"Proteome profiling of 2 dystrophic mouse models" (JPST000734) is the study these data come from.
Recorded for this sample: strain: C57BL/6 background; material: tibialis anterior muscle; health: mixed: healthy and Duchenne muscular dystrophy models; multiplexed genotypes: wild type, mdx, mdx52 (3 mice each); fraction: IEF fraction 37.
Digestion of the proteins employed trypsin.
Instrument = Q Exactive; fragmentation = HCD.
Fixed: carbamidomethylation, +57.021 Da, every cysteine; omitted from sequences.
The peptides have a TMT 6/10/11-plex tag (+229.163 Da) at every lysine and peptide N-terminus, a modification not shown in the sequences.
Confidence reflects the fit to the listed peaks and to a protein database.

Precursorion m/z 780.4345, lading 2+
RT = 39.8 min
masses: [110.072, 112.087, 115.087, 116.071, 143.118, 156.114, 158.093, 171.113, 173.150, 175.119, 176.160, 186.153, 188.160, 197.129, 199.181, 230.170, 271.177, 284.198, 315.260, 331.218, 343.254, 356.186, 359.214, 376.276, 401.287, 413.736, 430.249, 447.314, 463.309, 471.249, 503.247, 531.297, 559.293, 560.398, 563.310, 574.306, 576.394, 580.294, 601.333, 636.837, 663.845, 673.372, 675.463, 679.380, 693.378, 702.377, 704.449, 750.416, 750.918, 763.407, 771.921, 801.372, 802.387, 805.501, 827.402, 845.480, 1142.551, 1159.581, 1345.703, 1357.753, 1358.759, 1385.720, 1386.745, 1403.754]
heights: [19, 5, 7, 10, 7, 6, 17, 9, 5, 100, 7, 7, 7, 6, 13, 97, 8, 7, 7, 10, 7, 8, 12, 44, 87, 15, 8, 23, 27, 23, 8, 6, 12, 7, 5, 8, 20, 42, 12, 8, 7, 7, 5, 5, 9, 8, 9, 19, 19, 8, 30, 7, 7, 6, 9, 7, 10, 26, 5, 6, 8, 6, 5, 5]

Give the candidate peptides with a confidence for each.
EAEREVTDLLR
Confidence in the match: 0.99
Lower-ranked matches: none in contention

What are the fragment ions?
112.087 immonium R-NH3 | 158.093 y1-NH3 | 175.119 y1 | 230.170 tag ion | 271.177 y2-NH3 | 331.218 a1 | 359.214 b1 | 401.287 y3 | 430.249 b2 | 531.297 a3 | 559.293 b3 | 580.294 b8²⁺ | 601.333 y10²⁺ | 636.837 b9²⁺ | 693.378 b10²⁺ | 771.921 parent-NH3²⁺ | 845.480 y7 | 1142.551 b8-NH3 | 1159.581 b8

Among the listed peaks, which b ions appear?
b1, b2, b3, b8, b9 and b10.

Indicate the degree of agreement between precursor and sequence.
Error in ppm: +1.7 (calculated m/z 780.4332).

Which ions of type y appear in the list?
y1, y3, y7 and y10.

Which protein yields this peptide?
Laminin subunit gamma-1 (Lamc1, P02468), residues 1075 to 1085.